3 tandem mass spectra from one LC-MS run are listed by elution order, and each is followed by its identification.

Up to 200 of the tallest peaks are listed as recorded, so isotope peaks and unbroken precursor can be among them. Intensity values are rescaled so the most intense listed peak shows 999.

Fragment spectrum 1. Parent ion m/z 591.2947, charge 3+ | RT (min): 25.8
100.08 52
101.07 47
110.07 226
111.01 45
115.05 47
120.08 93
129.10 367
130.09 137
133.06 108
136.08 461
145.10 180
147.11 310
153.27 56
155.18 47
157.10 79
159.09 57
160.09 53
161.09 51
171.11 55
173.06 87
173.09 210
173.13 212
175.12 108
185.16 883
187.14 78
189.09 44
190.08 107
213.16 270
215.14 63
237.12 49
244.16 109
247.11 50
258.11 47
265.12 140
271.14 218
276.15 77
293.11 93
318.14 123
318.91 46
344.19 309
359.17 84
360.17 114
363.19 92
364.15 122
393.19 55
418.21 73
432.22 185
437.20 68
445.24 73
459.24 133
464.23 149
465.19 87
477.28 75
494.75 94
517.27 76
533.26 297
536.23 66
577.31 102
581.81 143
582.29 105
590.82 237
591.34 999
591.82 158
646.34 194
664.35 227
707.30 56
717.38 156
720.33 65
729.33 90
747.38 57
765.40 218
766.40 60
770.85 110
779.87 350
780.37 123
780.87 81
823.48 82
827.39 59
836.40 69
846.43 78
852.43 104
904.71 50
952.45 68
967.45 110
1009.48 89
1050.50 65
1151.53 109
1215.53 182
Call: VLTK[GG]TM[Oxidation]DSTSLTSEK with an M+1 precursor
Estimated confidence: 0.90
Competing matches: nothing close
Formula: C72H127N19O30S
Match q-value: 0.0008
Protein's organism: Arabidopsis thaliana
Ions assigned: 185.16 = a_2; 129.10 = y_1-H2O; 779.87 = y_13^2+; 147.11 = y_1; 344.19 = internal TK[GG]; 213.16 = b_2; 664.35 = y_6; 765.40 = y_7; 173.09 = y_3-H2O^2+; 646.34 = y_6-H2O; 1215.53 = y_11; 464.23 = y_4; 130.09 = y_1-NH3; 780.37 = y_13^2+ M+1; 967.45 = y_9; 770.85 = y_13-H2O^2+; 852.43 = y_8; 577.31 = y_5; 494.75 = b_8-H2O^2+; 363.19 = y_3; 729.33 = y_12^2+; 780.87 = y_13^2+ M+2; 187.14 = internal LT-CO; 276.15 = y_2; 418.21 = y_8-NH3^2+; 445.24 = internal TK[GG]T; 836.40 = y_14^2+; 720.33 = y_12-H2O^2+; 1050.50 = y_10-CH4SO; 215.14 = internal LT; 766.40 = y_7 M+1; 827.39 = y_14-H2O^2+; 747.38 = y_7-H2O; 161.09 = internal ST-CO; 189.09 = internal ST

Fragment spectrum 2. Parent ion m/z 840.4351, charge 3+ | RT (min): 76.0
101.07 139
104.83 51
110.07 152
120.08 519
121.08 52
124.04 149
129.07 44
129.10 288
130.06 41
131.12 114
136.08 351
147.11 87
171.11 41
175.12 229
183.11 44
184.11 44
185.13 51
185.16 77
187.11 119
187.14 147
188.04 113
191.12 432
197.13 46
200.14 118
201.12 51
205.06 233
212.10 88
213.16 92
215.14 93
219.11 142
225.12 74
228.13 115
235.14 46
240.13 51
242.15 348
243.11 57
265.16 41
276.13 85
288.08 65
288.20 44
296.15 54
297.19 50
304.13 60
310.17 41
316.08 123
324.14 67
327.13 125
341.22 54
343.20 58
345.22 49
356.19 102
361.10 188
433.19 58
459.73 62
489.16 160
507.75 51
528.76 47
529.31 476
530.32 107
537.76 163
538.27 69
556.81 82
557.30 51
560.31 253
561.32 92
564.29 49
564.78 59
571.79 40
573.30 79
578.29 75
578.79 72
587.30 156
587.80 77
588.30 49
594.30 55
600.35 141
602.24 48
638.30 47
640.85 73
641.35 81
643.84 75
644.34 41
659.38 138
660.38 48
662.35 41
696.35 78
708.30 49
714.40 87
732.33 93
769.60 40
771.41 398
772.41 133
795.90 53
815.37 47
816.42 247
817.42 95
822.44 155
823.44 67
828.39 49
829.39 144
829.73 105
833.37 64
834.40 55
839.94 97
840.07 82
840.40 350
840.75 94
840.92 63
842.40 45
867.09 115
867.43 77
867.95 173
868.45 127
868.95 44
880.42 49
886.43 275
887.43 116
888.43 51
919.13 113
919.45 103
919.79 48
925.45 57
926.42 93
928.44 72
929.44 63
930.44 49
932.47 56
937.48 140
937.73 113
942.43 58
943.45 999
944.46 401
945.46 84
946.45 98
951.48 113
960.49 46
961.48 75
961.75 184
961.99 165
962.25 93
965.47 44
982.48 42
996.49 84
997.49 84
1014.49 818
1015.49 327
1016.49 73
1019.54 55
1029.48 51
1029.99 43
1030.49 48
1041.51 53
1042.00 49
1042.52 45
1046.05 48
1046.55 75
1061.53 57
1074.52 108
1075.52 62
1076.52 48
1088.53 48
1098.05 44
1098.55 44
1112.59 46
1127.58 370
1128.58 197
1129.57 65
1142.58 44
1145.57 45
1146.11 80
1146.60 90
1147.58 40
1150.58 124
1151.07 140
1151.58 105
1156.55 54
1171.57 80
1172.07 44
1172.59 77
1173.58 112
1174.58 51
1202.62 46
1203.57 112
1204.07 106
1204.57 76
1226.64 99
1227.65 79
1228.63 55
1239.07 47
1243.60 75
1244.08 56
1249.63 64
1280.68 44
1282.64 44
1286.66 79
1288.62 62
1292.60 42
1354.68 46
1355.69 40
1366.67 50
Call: AFPNDYK[GG]TIQVLAGDGNAPGSIR with an M+1 precursor
Estimated confidence: 0.90
Competing matches: nothing close
Formula: C110H172N32O36
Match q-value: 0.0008
Ions assigned: 943.45 = y_10; 1014.49 = y_11; 120.08 = F immonium; 529.31 = y_5; 191.12 = a_2; 944.46 = y_10 M+1; 771.41 = y_8; 1127.58 = y_12; 136.08 = Y immonium; 242.15 = internal IQ; 1015.49 = y_11 M+1; 886.43 = y_9; 816.42 = y_22^3+; 175.12 = y_1; 1128.58 = y_12 M+1; 187.14 = internal TI-CO; 219.11 = b_2; 600.35 = y_6; 101.07 = Q immonium; 772.41 = y_8 M+1; 327.13 = internal PND; 1150.58 = y_21^2+; 200.14 = internal QV-CO; 887.43 = y_9 M+1; 228.13 = internal QV; 530.32 = y_5 M+1; 1226.64 = y_13; 926.42 = y_10-NH3; 732.33 = internal PNDYK[GG]; 215.14 = internal TI; 213.16 = internal VL; 212.10 = internal PN; 714.40 = y_7; 945.46 = y_10 M+2; 996.49 = y_11-H2O; 997.49 = y_11-H2O M+1; 1227.65 = y_13 M+1; 696.35 = b_11^2+; 185.16 = internal VL-CO; 1172.59 = b_22^2+; 1016.49 = y_11 M+2; 343.20 = internal TIQ; 925.45 = y_10-H2O; 243.11 = internal GNA; 341.22 = internal IQV; 121.08 = F immonium M+1; 185.13 = internal LA; 507.75 = y_11^2+; 201.12 = internal SI; 708.30 = b_6; 564.29 = y_12^2+; 638.30 = b_10-NH3^2+; 197.13 = internal TI-H2O; 129.07 = internal AG; 184.11 = internal PN-CO; 183.11 = internal SI-H2O; 288.20 = y_2; 265.16 = y_5^2+

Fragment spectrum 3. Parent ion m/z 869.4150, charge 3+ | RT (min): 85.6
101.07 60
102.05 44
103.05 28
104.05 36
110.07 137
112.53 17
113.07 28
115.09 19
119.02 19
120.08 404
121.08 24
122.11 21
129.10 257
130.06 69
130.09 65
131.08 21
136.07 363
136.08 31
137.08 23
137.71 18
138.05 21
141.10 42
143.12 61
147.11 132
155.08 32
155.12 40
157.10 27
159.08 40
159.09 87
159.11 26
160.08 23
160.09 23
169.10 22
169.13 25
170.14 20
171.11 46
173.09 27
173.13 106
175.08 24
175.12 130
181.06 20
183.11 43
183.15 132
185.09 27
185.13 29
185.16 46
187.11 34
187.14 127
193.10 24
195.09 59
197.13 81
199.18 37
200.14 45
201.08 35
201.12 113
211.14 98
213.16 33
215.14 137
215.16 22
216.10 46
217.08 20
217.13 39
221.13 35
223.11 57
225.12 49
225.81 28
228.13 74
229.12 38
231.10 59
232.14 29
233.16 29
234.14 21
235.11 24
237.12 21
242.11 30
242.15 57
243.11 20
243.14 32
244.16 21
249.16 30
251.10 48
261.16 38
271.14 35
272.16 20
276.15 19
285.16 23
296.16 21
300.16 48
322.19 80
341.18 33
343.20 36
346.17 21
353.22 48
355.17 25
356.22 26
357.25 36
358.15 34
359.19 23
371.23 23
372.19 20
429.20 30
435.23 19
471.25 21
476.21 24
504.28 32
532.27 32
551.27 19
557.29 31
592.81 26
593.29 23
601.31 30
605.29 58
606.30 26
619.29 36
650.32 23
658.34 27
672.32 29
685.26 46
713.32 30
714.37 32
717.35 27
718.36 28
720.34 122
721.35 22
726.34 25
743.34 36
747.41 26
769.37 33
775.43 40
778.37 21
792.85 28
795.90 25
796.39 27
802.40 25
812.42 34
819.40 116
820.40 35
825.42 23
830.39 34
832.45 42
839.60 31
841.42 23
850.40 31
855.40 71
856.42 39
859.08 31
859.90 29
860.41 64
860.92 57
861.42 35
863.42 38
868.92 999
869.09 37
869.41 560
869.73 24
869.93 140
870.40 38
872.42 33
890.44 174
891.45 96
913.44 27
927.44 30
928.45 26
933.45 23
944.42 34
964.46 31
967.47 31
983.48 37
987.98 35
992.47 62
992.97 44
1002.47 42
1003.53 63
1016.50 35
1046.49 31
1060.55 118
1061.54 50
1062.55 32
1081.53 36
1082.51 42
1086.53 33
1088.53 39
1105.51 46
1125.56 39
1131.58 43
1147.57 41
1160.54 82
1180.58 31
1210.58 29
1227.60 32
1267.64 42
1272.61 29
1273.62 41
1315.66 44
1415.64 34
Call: LSYGDLK[GG]SYMDSAGLAVTDDEIK with an M+1 precursor
Estimated confidence: 0.90
Competing matches: nothing close
Formula: C112H177N27O42S
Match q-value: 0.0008
Ions assigned: 136.07 = Y immonium; 129.10 = y_1-H2O; 890.44 = y_8; 147.11 = y_1; 720.34 = y_6; 1060.55 = y_10; 819.40 = y_7; 201.12 = b_2; 173.13 = a_2; 891.45 = y_8 M+1; 130.09 = y_1-NH3; 1003.53 = y_9; 242.15 = internal AGL; 216.10 = internal SAG; 102.05 = E immonium; 1315.66 = y_13-H2O; 183.11 = b_2-H2O; 1131.58 = y_11; 1273.62 = b_10 M+1; 863.42 = precursor-NH3^3+; 104.05 = M immonium; 619.29 = y_5; 820.40 = y_7 M+1; 504.28 = y_4; 557.29 = y_11-H2O^2+; 601.31 = y_12-NH3^2+; 1272.61 = b_10; 792.85 = b_14-H2O^2+; 137.08 = Y immonium M+1; 371.23 = y_3-H2O; 721.35 = y_6 M+1; 346.17 = b_3-H2O; 272.16 = internal AVT

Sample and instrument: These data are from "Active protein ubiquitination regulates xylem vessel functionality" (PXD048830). Sample origin: Arabidopsis thaliana. Urea lysis, filter-aided trypsin digestion, K-ε-GG immunoaffinity enrichment of ubiquitinated peptides, label-free; EASY-nLC 1200 C18 115 min gradient, Q Exactive Plus, data-dependent TOP15. Enzyme: trypsin. Run on Q Exactive Plus, fragmented with HCD.